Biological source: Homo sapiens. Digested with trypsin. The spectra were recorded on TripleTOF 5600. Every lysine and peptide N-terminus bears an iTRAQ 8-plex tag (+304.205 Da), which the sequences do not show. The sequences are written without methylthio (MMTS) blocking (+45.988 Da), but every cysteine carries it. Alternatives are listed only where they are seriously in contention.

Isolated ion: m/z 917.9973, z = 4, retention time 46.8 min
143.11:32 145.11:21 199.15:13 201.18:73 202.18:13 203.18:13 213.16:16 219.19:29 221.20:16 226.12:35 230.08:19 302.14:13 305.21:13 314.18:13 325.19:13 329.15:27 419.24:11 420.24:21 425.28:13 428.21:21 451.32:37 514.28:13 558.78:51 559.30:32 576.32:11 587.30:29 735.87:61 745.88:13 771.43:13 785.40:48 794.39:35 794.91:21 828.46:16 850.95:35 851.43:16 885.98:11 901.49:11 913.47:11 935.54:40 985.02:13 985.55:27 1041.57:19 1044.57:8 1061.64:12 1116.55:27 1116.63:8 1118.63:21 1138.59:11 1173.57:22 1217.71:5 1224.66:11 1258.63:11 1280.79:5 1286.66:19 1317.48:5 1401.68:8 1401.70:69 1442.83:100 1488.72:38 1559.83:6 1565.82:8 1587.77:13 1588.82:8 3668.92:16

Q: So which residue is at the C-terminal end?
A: Lysine, i.e. K.

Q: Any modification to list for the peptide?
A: No.

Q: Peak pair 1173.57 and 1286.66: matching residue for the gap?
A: The step is 113.09; leucine or isoleucine (L/I) has residue mass 113.08 and matches it.

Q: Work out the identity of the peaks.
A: {"y1": 451.32, "y4^2": 425.28, "y6": 1061.64, "y7": 1118.63, "y8": 1217.71, "y10": 1442.83, "y12^2": 828.46, "y13^2": 885.98, "b1": 420.24, "b7": 1116.55, "b7^2": 558.78, "b8": 1173.57, "b8^2": 587.30, "b9": 1286.66, "b10": 1401.70, "b11": 1488.72, "b12": 1587.77, "b12^2": 794.39, "b13^2": 850.95, "b5-NH3": 913.47, "b11-H2O^2": 735.87, "b12-H2O^2": 785.40, "internal-DN": 230.08, "internal-DSV": 302.14, "internal-VVDN": 428.21, "whole tag": 305.21}

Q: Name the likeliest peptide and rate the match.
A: DRPQEADGIDSVIVVDNVPQVGPDRLEK - confident

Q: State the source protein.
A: Eukaryotic translation initiation factor 3 subunit B (EIF3B, P55884), residues 175 to 202.

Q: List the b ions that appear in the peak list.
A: b1, b7, b8, b9, b10, b11, b12 and b13.